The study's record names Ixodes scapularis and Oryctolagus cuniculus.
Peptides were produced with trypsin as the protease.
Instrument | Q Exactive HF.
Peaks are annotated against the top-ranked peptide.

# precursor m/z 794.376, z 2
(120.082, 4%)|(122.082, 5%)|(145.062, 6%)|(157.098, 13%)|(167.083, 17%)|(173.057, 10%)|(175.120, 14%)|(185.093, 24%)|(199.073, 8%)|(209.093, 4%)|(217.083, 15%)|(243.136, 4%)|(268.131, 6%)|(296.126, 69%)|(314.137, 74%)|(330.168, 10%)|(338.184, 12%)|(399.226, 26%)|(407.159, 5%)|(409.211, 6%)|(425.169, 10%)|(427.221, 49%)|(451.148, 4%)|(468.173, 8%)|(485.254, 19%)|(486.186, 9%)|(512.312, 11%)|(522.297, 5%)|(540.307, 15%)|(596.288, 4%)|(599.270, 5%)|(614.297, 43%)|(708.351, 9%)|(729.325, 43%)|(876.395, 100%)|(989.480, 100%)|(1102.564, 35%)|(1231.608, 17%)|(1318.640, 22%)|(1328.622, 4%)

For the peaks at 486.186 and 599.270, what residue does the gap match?
The interval measures 113.084 and matches leucine or isoleucine (L/I), residue mass 113.084.

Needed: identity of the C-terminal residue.
Arginine [R].

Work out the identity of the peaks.
175.120 -> y1 +R, 338.184 -> y2 +Y, 485.254 -> y3 +F, 614.297 -> y4 +E, 729.325 -> y5 +D, 876.395 -> y6 +F, 989.480 -> y7 +L, 1102.564 -> y8 +I, 1231.608 -> y9 +E, 1318.640 -> y10 +S, 708.351 -> y11^2 +P, 173.057 -> b1 +(carb)-E, 486.186 -> b4 +PSE, 599.270 -> b5 +I, 596.288 -> y4-H2O, 468.173 -> b4-H2O, 145.062 -> a1, 157.098 -> PS-CO internal, 167.083 -> PS-H2O internal, 185.093 -> PS internal, 199.073 -> SE-H2O internal, 217.083 -> SE internal, 243.136 -> EI internal, 296.126 -> PSE-H2O internal, 314.137 -> PSE internal, 330.168 -> SEI internal, 427.221 -> PSEI internal, 540.307 -> PSEIL internal, 120.082 -> imm F

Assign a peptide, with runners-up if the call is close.
- (carb)-EPSEILFDEFYR | 0.90

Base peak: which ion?
The peak at m/z 876.395 comes from y6, that is, the last 6 residues (FDEFYR), charge 1+.